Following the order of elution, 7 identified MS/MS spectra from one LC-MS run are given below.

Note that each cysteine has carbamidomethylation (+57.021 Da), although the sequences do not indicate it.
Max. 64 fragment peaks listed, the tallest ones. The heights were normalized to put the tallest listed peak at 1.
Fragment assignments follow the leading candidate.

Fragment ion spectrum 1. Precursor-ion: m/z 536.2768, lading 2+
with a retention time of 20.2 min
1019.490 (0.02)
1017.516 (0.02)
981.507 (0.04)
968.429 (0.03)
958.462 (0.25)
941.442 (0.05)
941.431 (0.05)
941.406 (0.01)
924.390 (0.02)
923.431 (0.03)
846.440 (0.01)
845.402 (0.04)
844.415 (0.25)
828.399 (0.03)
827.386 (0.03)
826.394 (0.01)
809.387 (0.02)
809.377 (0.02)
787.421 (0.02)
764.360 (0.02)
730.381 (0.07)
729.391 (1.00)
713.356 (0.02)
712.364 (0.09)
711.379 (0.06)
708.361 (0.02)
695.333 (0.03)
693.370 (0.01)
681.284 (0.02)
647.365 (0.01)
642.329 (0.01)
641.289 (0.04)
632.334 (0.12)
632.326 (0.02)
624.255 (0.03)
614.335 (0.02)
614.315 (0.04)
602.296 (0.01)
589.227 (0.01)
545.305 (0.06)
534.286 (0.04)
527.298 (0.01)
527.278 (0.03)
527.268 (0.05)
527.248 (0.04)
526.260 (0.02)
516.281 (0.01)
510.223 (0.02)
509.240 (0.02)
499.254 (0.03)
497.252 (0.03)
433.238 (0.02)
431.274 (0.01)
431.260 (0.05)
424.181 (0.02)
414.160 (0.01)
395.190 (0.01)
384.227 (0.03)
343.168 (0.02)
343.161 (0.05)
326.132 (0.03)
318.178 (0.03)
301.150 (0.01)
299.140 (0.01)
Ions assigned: 301.150 = y3-NH3, 318.178 = y3, 326.132 = b3-NH3, 343.161 = b3, 414.160 = internal NDPS, 431.260 = y4, 499.254 = a5, 509.240 = b5-H2O, 510.223 = b5-NH3, 526.260 = internal PSNLN, 527.248 = b5, 527.268 = parent-H2O^2, 545.305 = y5, 614.335 = y6-H2O, 624.255 = b6-NH3, 632.334 = y6, 641.289 = b6, 711.379 = y7-H2O, 712.364 = y7-NH3, 729.391 = y7, 827.386 = y8-NH3, 844.415 = y8, 941.431 = y9-NH3, 958.462 = y9
Peptide call: INDPSNLNGK 99%
Intensity explained: 72%; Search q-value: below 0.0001; Order not shown by the fragments: N8-K10

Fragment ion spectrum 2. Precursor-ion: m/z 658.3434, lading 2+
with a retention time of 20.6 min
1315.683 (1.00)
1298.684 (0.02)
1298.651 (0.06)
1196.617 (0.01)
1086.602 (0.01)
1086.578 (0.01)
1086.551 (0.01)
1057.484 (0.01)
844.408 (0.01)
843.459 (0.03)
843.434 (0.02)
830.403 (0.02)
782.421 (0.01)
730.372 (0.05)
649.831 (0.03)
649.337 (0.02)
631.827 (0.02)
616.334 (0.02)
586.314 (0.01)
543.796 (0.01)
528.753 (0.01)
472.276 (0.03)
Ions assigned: 472.276 = y4, 528.753 = b10^2, 543.796 = y10^2, 586.314 = b5, 616.334 = y6, 649.337 = parent-H2O^2, 649.831 = parent-NH3^2, 730.372 = y7, 843.459 = y8, 844.408 = b8, 1086.578 = y10, 1196.617 = y11-H2O, 1315.683 = parent
Peptide call: TQDKLNGSPDLK 99%
Intensity explained: 88%; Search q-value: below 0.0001; Order not shown by the fragments: T1-Q2, D3-K4, G7-S8, P9-D10, L11-K12

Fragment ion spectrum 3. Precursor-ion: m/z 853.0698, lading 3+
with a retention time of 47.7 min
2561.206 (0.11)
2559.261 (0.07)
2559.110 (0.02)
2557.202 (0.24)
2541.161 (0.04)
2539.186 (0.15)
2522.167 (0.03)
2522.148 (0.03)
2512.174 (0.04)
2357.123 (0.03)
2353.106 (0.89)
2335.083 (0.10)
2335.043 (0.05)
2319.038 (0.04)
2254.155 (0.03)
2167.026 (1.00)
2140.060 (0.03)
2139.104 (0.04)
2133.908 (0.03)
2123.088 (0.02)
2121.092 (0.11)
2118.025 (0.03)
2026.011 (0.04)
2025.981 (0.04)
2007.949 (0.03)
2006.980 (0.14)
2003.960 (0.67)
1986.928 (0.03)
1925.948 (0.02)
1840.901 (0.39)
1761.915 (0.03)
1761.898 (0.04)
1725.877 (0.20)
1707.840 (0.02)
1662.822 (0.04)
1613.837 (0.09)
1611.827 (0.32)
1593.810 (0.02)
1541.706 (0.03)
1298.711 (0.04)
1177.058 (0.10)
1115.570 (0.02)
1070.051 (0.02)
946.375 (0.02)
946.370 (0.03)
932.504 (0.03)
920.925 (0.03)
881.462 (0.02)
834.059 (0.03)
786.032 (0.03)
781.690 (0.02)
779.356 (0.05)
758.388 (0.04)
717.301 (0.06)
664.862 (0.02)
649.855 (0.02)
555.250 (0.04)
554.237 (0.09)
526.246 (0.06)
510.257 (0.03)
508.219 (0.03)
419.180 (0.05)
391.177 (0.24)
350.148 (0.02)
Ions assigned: 350.148 = internal WY, 391.177 = b3, 526.246 = a4, 554.237 = b4, 649.855 = y11^2, 717.301 = b5, 834.059 = y20^3, 946.375 = b7, 1177.058 = y19^2, 1298.711 = y11, 1593.810 = y14-H2O, 1611.827 = y14, 1725.877 = y15, 1840.901 = y16, 1986.928 = y17-NH3, 2003.960 = y17, 2167.026 = y18, 2335.083 = y19-H2O, 2353.106 = y19, 2557.202 = parent
Peptide call: GFWYYDNPSENIEGGTWRPLR 90%
Intensity explained: 71%; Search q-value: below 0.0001; Protein: Fibrobacter succinogenes major paralogous domain-containing protein (D1632_06105, A0A3M7LB51); Organism: Chryseobacterium nematophagum; Order not shown by the fragments: P8-E10, N11-R21

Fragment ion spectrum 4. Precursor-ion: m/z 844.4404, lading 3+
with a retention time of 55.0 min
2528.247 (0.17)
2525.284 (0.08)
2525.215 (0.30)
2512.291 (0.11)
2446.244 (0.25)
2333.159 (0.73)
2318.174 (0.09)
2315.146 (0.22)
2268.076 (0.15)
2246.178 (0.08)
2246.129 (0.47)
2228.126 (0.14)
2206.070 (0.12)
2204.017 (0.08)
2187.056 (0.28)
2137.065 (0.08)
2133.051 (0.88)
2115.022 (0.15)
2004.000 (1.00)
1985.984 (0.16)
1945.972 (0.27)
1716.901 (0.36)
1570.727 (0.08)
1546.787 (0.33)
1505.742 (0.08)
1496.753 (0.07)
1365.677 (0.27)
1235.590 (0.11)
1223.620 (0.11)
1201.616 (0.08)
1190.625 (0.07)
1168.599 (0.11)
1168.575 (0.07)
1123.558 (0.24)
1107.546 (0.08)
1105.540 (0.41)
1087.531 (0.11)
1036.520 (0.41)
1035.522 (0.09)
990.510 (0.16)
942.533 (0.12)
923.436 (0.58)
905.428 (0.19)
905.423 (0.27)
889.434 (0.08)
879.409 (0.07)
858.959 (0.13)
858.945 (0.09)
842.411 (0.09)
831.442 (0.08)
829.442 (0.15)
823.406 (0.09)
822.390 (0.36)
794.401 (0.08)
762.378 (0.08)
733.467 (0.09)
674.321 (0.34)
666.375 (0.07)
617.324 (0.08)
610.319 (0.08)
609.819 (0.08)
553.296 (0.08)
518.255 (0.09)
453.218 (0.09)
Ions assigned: 518.255 = y4, 617.324 = y5, 733.467 = b8, 889.434 = y8, 1235.590 = y12, 2206.070 = y22, 2228.126 = b23
Peptide call: LVLPGPGVTISDFTSGTNSAVVDER 90%
Intensity explained: 6%; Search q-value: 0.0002; Order not shown by the fragments: L1-L3, P4-V8, T9-F13, T14-T17, N18-A20, V22-D23, E24-R25
Apparently also in the isolation window: FREAGNFTISLEGTEGLFSNGQAIYLYDKK, charge 4, m/z 842.92; its peaks: 553.296 = y4, 822.390 = b7, 829.442 = y6, 923.436 = b8, 942.533 = y7, 1036.520 = b9, 1123.558 = b10, 1365.677 = b12, 1546.787 = y13, 1716.901 = y15, 2004.000 = y18, 2133.051 = y19, 2246.129 = y20, 2333.159 = y21, 2446.244 = y22

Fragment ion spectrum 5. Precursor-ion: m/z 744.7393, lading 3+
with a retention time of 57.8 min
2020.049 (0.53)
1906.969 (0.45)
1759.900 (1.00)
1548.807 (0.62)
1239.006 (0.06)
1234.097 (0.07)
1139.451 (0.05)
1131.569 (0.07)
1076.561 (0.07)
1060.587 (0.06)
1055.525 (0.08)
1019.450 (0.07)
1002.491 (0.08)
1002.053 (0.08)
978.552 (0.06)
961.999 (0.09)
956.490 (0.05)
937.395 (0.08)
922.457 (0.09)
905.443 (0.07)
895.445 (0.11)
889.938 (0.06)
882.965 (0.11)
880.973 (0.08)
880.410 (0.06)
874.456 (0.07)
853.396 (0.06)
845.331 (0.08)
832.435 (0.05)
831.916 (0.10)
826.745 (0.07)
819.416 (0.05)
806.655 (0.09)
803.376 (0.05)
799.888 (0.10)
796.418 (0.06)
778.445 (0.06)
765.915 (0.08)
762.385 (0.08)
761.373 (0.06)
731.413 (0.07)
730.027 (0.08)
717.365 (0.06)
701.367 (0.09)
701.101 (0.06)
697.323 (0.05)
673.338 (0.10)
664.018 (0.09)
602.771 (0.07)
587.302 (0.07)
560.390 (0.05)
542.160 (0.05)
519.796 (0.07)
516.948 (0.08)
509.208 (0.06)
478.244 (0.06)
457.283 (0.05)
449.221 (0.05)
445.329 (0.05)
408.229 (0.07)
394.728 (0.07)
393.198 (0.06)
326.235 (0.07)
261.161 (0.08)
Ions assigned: 261.161 = internal LF, 978.552 = y9, 1548.807 = y14, 1759.900 = y16, 1906.969 = y17, 2020.049 = y18
Peptide call: IVLFPNPVENMLYIKGAEGK 90%
Intensity explained: 40%; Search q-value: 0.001; Order not shown by the fragments: I1-V2, P5-N6, P7-M11, L12-K20

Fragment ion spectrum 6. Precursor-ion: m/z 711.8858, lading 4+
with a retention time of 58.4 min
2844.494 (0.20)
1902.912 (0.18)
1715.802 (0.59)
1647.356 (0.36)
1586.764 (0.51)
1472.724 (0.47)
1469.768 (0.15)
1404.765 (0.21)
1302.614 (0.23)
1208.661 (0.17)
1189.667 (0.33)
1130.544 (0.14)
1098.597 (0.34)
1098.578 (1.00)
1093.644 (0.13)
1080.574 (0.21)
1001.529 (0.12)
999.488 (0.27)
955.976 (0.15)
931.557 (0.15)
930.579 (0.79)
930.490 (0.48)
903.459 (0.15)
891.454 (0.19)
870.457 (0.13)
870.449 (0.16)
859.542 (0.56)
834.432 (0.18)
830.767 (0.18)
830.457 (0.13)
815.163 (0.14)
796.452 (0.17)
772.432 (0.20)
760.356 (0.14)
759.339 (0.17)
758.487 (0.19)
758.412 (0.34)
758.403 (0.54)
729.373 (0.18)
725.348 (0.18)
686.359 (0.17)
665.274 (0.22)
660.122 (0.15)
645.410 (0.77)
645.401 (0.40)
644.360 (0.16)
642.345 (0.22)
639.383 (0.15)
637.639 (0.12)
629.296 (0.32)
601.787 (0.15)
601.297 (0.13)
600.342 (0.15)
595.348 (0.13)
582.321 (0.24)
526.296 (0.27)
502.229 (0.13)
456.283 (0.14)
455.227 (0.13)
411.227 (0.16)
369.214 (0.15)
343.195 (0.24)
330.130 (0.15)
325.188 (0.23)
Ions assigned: 325.188 = b4-H2O, 343.195 = b4, 369.214 = internal GLTP, 456.283 = b5, 582.321 = b7-H2O, 595.348 = y5, 600.342 = b7, 758.412 = y6, 772.432 = b9, 870.457 = y17-H2O^2, 930.490 = y8, 1001.529 = y9, 1080.574 = y10-H2O, 1098.578 = y10
Peptide call: GATLIGSTALTTSTVTGLTPATAYTFTVK 90%
Intensity explained: 23%; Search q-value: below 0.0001; Protein: T9SS C-terminal target domain-containing protein (D1632_11050, A0A3M7LD22); Organism: Chryseobacterium nematophagum; Order not shown by the fragments: G1-L4, G6-S7, T8-A9, L10-T19, T22-A23, T25-K29

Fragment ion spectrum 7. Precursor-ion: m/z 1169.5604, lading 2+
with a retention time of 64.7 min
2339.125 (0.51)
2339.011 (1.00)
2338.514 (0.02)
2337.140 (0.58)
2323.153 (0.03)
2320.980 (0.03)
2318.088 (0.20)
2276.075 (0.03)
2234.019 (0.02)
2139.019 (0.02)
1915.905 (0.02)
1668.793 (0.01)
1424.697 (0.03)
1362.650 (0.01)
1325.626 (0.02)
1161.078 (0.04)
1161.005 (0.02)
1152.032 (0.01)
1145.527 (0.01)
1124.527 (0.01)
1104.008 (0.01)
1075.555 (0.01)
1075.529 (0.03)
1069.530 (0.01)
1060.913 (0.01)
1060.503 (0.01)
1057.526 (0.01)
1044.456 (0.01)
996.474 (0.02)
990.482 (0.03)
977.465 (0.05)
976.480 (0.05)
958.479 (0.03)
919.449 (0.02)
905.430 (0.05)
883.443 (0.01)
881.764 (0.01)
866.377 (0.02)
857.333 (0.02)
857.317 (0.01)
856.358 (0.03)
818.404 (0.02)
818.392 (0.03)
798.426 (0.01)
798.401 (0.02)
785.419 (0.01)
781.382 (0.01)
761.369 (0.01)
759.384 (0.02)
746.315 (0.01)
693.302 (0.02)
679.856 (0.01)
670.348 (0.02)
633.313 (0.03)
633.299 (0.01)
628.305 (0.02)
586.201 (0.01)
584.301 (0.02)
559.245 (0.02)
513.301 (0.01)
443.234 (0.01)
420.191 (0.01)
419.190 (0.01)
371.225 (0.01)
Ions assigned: 419.190 = y3, 633.313 = y5, 761.369 = y7, 781.382 = b7-H2O, 818.404 = y8, 905.430 = y9, 976.480 = y10, 1044.456 = b9-NH3, 1057.526 = y11-H2O, 1060.503 = y20-H2O^2, 1075.529 = y11, 1104.008 = y21-H2O^2, 1145.527 = b10-NH3, 1362.650 = b12, 1424.697 = y14
Peptide call: LSDQNLQDFTTVASGGATLDER 90%
Intensity explained: 10%; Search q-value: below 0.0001; Order not shown by the fragments: L1-D8, F9-T11, G16-A17, T18-L19, D20-R22

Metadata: The sample was prepared from Chryseobacterium nematophagum. Sample conditions: material: culture supernatant (secreted proteins); genotype: wild type; time: overnight culture; extract: TCA precipitation. Cleaved with trypsin. The mass spectrometer used for acquisition was timsTOF HT.